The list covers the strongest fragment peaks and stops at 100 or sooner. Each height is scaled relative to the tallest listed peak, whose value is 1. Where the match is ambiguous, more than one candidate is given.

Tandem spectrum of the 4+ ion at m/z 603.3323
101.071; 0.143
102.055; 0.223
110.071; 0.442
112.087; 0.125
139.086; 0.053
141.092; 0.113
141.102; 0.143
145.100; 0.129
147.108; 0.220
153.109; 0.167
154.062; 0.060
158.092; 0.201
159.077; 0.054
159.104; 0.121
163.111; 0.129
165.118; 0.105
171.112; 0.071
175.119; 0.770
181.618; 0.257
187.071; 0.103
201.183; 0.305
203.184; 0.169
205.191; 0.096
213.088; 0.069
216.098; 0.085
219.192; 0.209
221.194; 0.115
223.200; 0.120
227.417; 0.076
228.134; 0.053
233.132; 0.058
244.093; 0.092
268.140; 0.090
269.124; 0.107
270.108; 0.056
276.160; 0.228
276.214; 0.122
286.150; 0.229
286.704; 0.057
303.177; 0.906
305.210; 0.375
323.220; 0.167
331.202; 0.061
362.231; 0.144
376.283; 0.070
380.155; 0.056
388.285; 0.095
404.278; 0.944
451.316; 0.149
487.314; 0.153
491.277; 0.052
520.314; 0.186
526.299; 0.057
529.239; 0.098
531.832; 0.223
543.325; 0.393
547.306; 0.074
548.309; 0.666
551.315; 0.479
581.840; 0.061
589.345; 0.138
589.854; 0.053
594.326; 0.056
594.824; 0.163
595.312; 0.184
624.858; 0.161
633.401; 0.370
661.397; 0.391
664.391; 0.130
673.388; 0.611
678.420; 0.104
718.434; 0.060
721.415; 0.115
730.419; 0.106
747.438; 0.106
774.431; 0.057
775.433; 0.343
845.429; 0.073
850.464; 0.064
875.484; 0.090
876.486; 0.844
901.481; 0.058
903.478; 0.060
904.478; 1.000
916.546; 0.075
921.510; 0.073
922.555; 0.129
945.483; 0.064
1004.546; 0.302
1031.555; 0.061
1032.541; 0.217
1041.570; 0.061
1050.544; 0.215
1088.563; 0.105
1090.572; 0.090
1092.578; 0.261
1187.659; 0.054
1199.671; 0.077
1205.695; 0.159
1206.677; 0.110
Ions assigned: y(1) +R 175.119, y(5) 543.325, y(7)++ +SK(itraq8) 531.832, y(8)++ +D 589.345, y(9)++ +A 624.858, y(10)++ +P 673.388, y(11)++ +N 730.419, b(1) +(itraq8)-V 404.278, b(2) +M(ox) 551.315, b(3) +L 664.391, b(4) +G 721.415, b(5) +E 850.464, y(1)-NH3 158.092, y(5)-NH3 526.299, y(15)-H2O++ 921.510, b(2)-CH4SO 487.314, a(1) 376.283, E immonium 102.055, R-NH3 immonium 112.087, cleaved tag 305.210
Possible sequences:
1. (itraq8)-VM(ox)LGETNPADSK(itraq8)PGTIR [confident, 99%]

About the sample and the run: Sampled organism(s): Capra hircus. Conditions of this sample: strain: Anhui white goat; material: ovary; itraq mix: prepubertal and pubertal ovaries. The peptides result from digestion with trypsin. Instrument for these spectra: Q Exactive HF.